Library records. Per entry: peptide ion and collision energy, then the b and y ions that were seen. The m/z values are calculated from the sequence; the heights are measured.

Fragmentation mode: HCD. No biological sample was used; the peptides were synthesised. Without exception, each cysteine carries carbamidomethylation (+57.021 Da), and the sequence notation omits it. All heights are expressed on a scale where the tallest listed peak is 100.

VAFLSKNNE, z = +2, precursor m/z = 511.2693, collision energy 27
> 591.273 100.0 (y5)
> 851.426 93.0 (y7)
> 704.357 68.6 (y6)
> 171.113 65.9 (b2)
> 318.181 41.1 (b3)
> 922.463 31.3 (y8)
> 426.217 24.9 (y7^2+)
> 504.241 13.1 (y4)
> 148.060 8.4 (y1)
> 431.265 5.4 (b4)
> 376.146 5.1 (y3)
> 874.478 4.5 (b8)
> 461.735 2.7 (y8^2+)
> 760.435 2.3 (b7)
> 262.103 2.0 (y2)
> 352.682 1.6 (y6^2+)
> 518.297 0.9 (b5)
> 646.392 0.8 (b6)

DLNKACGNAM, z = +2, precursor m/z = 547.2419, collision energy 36
> 150.058 100.0 (y1)
> 221.095 28.6 (y2)
> 229.118 28.2 (b2)
> 542.293 9.3 (b5)
> 865.365 8.0 (y8)
> 472.716 7.5 (b9^2+)
> 343.161 6.4 (b3)
> 873.388 6.1 (b8)
> 702.324 5.2 (b6)
> 759.345 4.7 (b7)
> 471.256 4.6 (b4)
> 437.198 3.0 (b8^2+)
> 944.425 2.6 (b9)
> 552.190 2.2 (y5)
> 380.176 1.5 (b7^2+)

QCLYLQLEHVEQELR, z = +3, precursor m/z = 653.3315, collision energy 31
> 697.375 100.0 (y11^2+)
> 778.907 90.9 (y12^2+)
> 835.449 56.9 (y13^2+)
> 674.347 54.7 (y5)
> 773.415 52.5 (y6)
> 910.474 52.1 (y7)
> 455.741 51.5 (y7^2+)
> 640.833 40.0 (y10^2+)
> 576.804 34.5 (y9^2+)
> 1039.517 29.9 (y8)
> 1152.601 24.2 (y9)
> 545.304 21.8 (y4)
> 289.096 21.8 (b2)
> 175.119 17.1 (y1)
> 915.464 15.6 (y14^2+)
> 288.203 12.0 (y2)
> 520.262 9.3 (y8^2+)
> 402.181 7.5 (b3)
> 1280.659 4.0 (y10)
> 417.246 2.8 (y3)

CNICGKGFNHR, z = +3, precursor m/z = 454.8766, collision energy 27
> 488.233 100.0 (y8^2+)
> 544.775 81.1 (y9^2+)
> 601.796 43.7 (y10^2+)
> 630.311 41.1 (y5)
> 275.081 28.7 (b2)
> 408.217 28.5 (y7^2+)
> 175.119 23.6 (y1)
> 426.221 14.0 (y3)
> 388.165 13.7 (b3)
> 815.427 12.7 (y7)
> 315.659 10.2 (y5^2+)
> 312.178 8.6 (y2)
> 287.148 2.4 (y4^2+)

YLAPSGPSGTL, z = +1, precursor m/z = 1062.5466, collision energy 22
> 715.362 100.0 (y8)
> 786.399 35.3 (y9)
> 931.452 13.4 (b10)
> 531.277 9.6 (y6)
> 474.256 8.5 (y5)
> 773.383 4.6 (b8)
> 830.404 4.4 (b9)
> 589.298 3.3 (b6)
> 686.351 1.0 (b7)
> 899.483 1.0 (y10)
> 618.309 0.9 (y7)
> 532.277 0.7 (b5)
> 348.192 0.7 (b3)
> 445.245 0.6 (b4)

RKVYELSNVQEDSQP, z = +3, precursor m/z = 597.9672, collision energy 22
> 838.916 100.0 (b14^2+)
> 116.071 74.9 (y1)
> 731.370 25.8 (b12^2+)
> 609.336 20.4 (b10^2+)
> 774.886 20.1 (b13^2+)
> 545.306 13.2 (b9^2+)
> 673.857 11.8 (b11^2+)
> 495.772 3.6 (b8^2+)
> 395.235 2.1 (b6^2+)
> 244.129 1.6 (y2)
> 1089.605 1.3 (b9)
> 703.289 0.9 (y6)
> 438.751 0.8 (b7^2+)
> 338.692 0.6 (b5^2+)
> 789.462 0.6 (b6)
> 384.272 0.5 (b3)
> 1217.664 0.5 (b10)
> 676.378 0.5 (b5)

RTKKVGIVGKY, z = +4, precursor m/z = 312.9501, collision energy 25
> 392.264 100.0 (b7^2+)
> 367.198 69.4 (y3)
> 466.266 23.3 (y4)
> 335.722 14.3 (b6^2+)
> 310.176 9.1 (y2)
> 233.637 7.4 (y4^2+)
> 514.346 7.0 (b4)
> 613.414 5.0 (b5)
> 307.211 4.5 (b5^2+)
> 670.436 4.5 (b6)
> 386.251 4.1 (b3)
> 257.677 3.5 (b4^2+)
> 182.081 2.8 (y1)
> 261.845 1.7 (b7^3+)
> 258.156 1.6 (b2)
> 470.309 1.6 (b9^2+)
> 432.271 0.8 (y8^2+)

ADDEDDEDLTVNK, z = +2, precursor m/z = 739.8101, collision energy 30
> 261.156 100.0 (y2)
> 1048.479 83.7 (y9)
> 302.098 67.3 (b3)
> 461.272 65.7 (y4)
> 187.071 64.6 (b2)
> 933.452 63.8 (y8)
> 147.113 50.8 (y1)
> 360.224 48.4 (y3)
> 1177.522 41.4 (y10)
> 818.425 38.1 (y7)
> 689.383 38.0 (y6)
> 1292.549 30.8 (y11)
> 431.141 15.0 (b4)
> 574.356 14.2 (y5)
> 546.168 13.3 (b5)

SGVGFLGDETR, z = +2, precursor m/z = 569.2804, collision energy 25
> 894.432 100.0 (y8)
> 577.258 87.4 (y5)
> 690.342 72.0 (y6)
> 837.410 26.8 (y7)
> 244.129 18.6 (b3)
> 448.219 16.9 (b5)
> 497.254 16.6 (y9^2+)
> 301.151 11.7 (b4)
> 561.303 10.4 (b6)
> 520.236 6.4 (y4)
> 405.209 6.2 (y3)
> 276.167 6.0 (y2)
> 419.209 3.4 (y7^2+)
> 447.719 3.0 (y8^2+)
> 145.061 2.8 (b2)
> 175.119 2.5 (y1)
> 993.500 2.5 (y9)
> 345.674 2.0 (y6^2+)
> 525.764 1.8 (y10^2+)

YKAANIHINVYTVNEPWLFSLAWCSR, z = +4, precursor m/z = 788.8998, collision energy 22
> 679.298 100.0 (y5)
> 608.261 96.6 (y4)
> 865.947 76.8 (b15^2+)
> 1026.483 60.0 (y8)
> 879.414 54.2 (y7)
> 1007.513 43.2 (b17^2+)
> 709.706 37.6 (b18^3+)
> 792.382 33.9 (y6)
> 422.182 32.8 (y3)
> 672.011 23.2 (b17^3+)
> 1064.055 22.6 (b18^2+)
> 711.853 22.5 (y11^2+)
> 609.984 18.8 (b16^3+)
> 513.745 18.4 (y8^2+)
> 758.728 15.6 (b19^3+)
> 801.425 15.5 (b14^2+)
> 577.634 15.4 (b15^3+)
> 262.151 13.6 (y2)
> 744.404 11.9 (b13^2+)
> 914.473 11.8 (b16^2+)
> 1139.567 10.9 (y9)
> 570.287 9.4 (y9^2+)
> 787.739 9.4 (b20^3+)
> 849.113 5.9 (b22^3+)
> 644.346 5.6 (b11^2+)
> 694.870 5.4 (b12^2+)
> 175.119 5.1 (y1)
> 1273.166 5.0 (b22^2+)
> 292.166 3.6 (b2)
> 1137.589 3.6 (b19^2+)
> 1181.105 3.4 (b20^2+)
> 562.814 2.5 (b10^2+)
> 396.695 2.1 (y6^2+)
> 440.211 2.0 (y7^2+)
> 331.187 1.7 (b6^2+)
> 513.280 1.5 (b9^2+)